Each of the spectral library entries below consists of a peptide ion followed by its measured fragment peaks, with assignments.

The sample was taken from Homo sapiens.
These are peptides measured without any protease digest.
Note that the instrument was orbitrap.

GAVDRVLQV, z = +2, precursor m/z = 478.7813
[68.926:2]
[70.066:83]
[72.081:100] imm(V)
[74.061:2]
[80.825:2]
[84.045:17] imm(Q-NH3)
[84.082:13]
[86.097:68] imm(L/I)
[87.056:2]
[87.874:2]
[88.040:3] imm(D)
[94.117:2]
[95.220:2]
[98.060:3]
[101.071:42] a2
[102.056:5]
[110.072:11]
[115.087:5]
[118.087:18] y1
[120.081:52]
[120.669:2]
[122.823:2]
[129.066:19] b2
[129.103:28]
[132.102:6]
[136.063:6]
[136.076:30]
[143.082:2]
[143.118:3] int(AV-CO)
[166.087:8]
[171.114:2] int(AV)
[171.150:17]
[182.082:13]
[183.113:14]
[187.109:8]
[188.071:5]
[197.129:3]
[199.145:9]
[200.103:3]
[201.124:14]
[217.135:19]
[220.308:3]
[220.330:3]
[228.134:22] b3
[229.119:20] y2-NH3
[242.150:6] int(LQ)
[261.227:3]
[277.118:2]
[311.178:4]
[342.213:3]
[365.146:3]
[383.156:4]
[421.727:5]
[496.835:7]
[499.261:13] b5
[530.263:3]
[593.309:5]
[598.332:16] b6
[612.347:6]
[683.420:15]
[710.334:6]
[711.433:30]
[712.410:9] y6-NH3
[729.422:10] y6
[811.466:4] y7-NH3
[828.491:14] y7
[839.477:8] b8
[955.521:27]
Est. probability: 0.98

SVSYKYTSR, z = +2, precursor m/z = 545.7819
[84.045:4]
[84.082:14] imm(K-NH3)
[86.097:4]
[87.056:4]
[88.040:1]
[101.072:1]
[102.055:1]
[110.072:7]
[114.092:2]
[116.111:1]
[120.081:1]
[129.103:47]
[130.086:1]
[136.076:12] imm(Y)
[145.245:2]
[159.113:100] a2
[175.119:5] y1
[181.096:1]
[183.112:1]
[187.108:40] b2
[201.123:2]
[219.990:5]
[223.108:11]
[225.098:2]
[226.155:2]
[256.128:6] b3-H2O
[262.151:3] y2
[274.140:13] b3
[292.164:5] int(YK)
[327.681:2] y5++
[363.200:8] y3
[397.837:2]
[409.214:1] y6++
[492.816:3]
[526.263:50] y4
[536.773:2] precursor-H2O++
[542.262:2] int(SYKY)
[636.333:2]
[654.361:40] y5
[817.415:23] y6
[860.433:2]
[887.424:3] y7-NH3
[904.455:94] y7
[1090.555:27] precursor
Est. probability: 0.99

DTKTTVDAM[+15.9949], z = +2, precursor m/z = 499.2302
[70.065:10]
[72.082:10] imm(V)
[74.061:3] imm(T)
[75.027:9]
[84.045:3]
[84.082:42] imm(K-NH3)
[86.097:2]
[88.040:5] a1
[100.088:1]
[102.056:3] y1-CH4SO
[110.072:2]
[114.067:1]
[117.056:1]
[120.082:1]
[129.103:49]
[133.106:1]
[136.075:2]
[138.055:2]
[144.066:6]
[145.436:1]
[147.041:15]
[149.027:6]
[155.118:1]
[166.054:100] y1
[171.077:3]
[173.092:17] y2-CH4SO
[189.087:12] a2
[199.074:1] b2-H2O
[202.054:2]
[204.049:2]
[212.141:2] int(TK-H2O)
[217.081:5] b2
[219.964:4]
[230.151:5] int(TK)
[237.091:28] y2
[270.108:4]
[284.162:1]
[288.120:4] y3-CH4SO
[334.107:4] y3-H2O
[345.181:1] b3
[352.118:4] y3
[381.278:1]
[384.191:2]
[400.713:1]
[428.215:5] b4-H2O
[430.264:2] int(KTTV)
[437.914:1]
[446.225:5] b4
[467.228:2] precursor-CH4SO++
[488.237:2] y5-CH4SO
[529.261:3] b5-H2O
[545.291:2]
[547.270:2] b5
[571.270:2]
[589.283:4] y6-CH4SO
[598.320:2]
[616.329:2]
[628.331:5] b6-H2O
[646.343:2] b6
[715.330:2]
[717.382:2] y7-CH4SO
[743.357:2] b7-H2O
[761.370:5] b7
[781.381:3] y7
Est. probability: 0.99

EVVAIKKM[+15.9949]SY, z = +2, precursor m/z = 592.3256
[84.045:3] imm(E-H2O)
[84.081:15] imm(K-NH3)
[84.894:1]
[90.056:2]
[102.056:6] a1
[110.072:25]
[120.081:7]
[129.102:45]
[136.076:26] imm(Y)
[143.118:6] int(VA-CO)
[145.559:2]
[148.209:1]
[156.102:2]
[167.056:2]
[171.113:7] int(VA)
[171.149:2]
[171.186:11]
[178.764:1]
[181.108:3]
[182.081:9] y1
[183.113:21]
[199.107:2]
[200.139:2]
[201.124:100] a2
[205.081:3]
[207.113:10]
[209.140:16]
[211.108:18] b2-H2O
[212.140:2]
[218.208:2]
[218.234:7]
[229.119:68] b2
[235.072:3]
[235.107:2]
[237.134:12]
[239.096:4]
[242.186:4] int(IK)
[257.197:5] int(KK)
[269.112:8] y2
[282.181:6]
[285.009:5]
[299.060:4]
[304.387:2]
[310.177:22] b3-H2O
[328.187:16] b3
[347.182:15]
[355.070:26]
[381.214:12] b4-H2O
[396.737:2] y7-CH4SO++
[399.222:10] b4
[404.232:2] int(KKM[+15.9949])
[416.149:4] y3
[418.995:3]
[428.734:3] y7++
[441.317:4] int(AIKK)
[480.245:8] y4-CH4SO
[491.268:3] int(KKM[+15.9949]S)
[510.793:3]
[540.385:4]
[544.246:19] y4
[588.352:4]
[608.336:20]
[672.341:33] y5
[675.366:2]
[707.370:4]
[721.417:4]
[774.453:3]
[785.420:22] y6
[792.455:24]
[817.388:4]
[818.386:14]
[822.393:9]
[827.360:3]
[856.459:48] y7
[891.521:30]
[929.414:3]
[946.449:4]
[950.495:5]
[955.535:52] y8
[1101.624:20]
[1119.631:15]
[1165.619:13]
[1183.646:34] precursor
Est. probability: 0.99

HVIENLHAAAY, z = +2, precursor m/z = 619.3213
[86.097:5] imm(L/I)
[110.072:100] imm(H)
[120.081:3]
[129.102:5]
[136.076:6] imm(Y)
[138.066:6]
[143.082:4] int(AA)
[164.119:6]
[181.108:1] int(HA-CO)
[182.082:7] y1
[185.091:1]
[201.123:2]
[209.104:4] int(HA)
[209.140:59] a2
[214.119:3] int(AAA)
[220.325:1]
[237.135:50] b2
[253.119:6] y2
[280.141:2] int(HAA)
[332.208:7] b3-H2O
[350.218:4] b3
[351.176:2] int(HAAA)
[357.180:1] int(IEN)
[470.260:1] int(IENL)
[479.263:3] b4
[507.272:1]
[532.256:9] y5
[565.280:2]
[579.322:6]
[593.303:7] b5
[607.323:7]
[636.307:2]
[650.355:1]
[661.352:2]
[678.371:19]
[688.379:1] b6-H2O
[689.371:1] b6-NH3
[706.391:50] b6
[715.808:1]
[749.394:12]
[749.702:1]
[777.423:4]
[815.452:12] a7
[820.436:10]
[843.444:39] b7
[848.453:2]
[888.410:2] y8
[914.483:31] b8
[919.504:2]
[985.521:29] b9
[1001.516:9] y9
[1002.501:9]
[1056.561:4] b10
[1100.560:2] y10
Est. probability: 0.99